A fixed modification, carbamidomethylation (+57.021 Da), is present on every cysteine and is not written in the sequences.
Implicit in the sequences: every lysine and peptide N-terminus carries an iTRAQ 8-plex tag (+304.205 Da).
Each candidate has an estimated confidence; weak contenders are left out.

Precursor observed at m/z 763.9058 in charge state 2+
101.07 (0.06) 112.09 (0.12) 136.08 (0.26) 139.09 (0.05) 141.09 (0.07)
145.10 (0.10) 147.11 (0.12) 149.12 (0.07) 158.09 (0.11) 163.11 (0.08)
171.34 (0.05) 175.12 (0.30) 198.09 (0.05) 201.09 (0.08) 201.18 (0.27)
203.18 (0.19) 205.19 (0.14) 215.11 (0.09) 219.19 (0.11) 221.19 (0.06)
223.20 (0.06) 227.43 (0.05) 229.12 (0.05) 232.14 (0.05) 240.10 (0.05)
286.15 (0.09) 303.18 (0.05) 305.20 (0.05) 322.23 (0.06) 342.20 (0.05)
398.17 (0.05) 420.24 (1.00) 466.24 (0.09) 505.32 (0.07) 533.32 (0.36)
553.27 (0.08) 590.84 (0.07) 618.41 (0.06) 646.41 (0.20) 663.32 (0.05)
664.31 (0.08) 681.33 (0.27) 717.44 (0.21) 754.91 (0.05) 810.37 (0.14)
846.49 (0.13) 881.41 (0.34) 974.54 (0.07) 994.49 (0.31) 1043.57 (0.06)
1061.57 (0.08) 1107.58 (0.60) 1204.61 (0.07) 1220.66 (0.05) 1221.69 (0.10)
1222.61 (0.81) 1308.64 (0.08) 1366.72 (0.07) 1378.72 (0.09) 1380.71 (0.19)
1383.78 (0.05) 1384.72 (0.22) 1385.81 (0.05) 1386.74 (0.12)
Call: DLLAEQSYAGR
Estimated confidence: 99%
Precursor error: -4.8 ppm; Bonds covered: 10 of 10; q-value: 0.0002; Order not fixed by the main ion series: none
Marked peaks: 175.12: y1, 232.14: y2, 303.18: y3, 466.24: y4, 553.27: y5, 681.33: y6, 810.37: y7, 881.41: y8, 994.49: y9, 1107.58: y10, 420.24: b1, 533.32: b2, 646.41: b3, 717.44: b4, 846.49: b5, 974.54: b6, 1061.57: b7, 158.09: y1-NH3, 215.11: y2-NH3, 286.15: y3-NH3, 663.32: y6-H2O, 664.31: y6-NH3, 1043.57: b7-H2O, 505.32: a2, 618.41: a3, 754.91: precursor-H2O(2+), 201.09: AE internal, 101.07: imm. Q, 112.09: imm. R-NH3, 136.08: imm. Y

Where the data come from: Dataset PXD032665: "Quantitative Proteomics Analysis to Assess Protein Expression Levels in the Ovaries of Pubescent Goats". In terms of species, the sample is from Capra hircus. Conditions of this sample: strain: Anhui white goat; material: ovary; itraq mix: prepubertal and pubertal ovaries. The sample was digested using trypsin. Spectra were acquired on Q Exactive HF.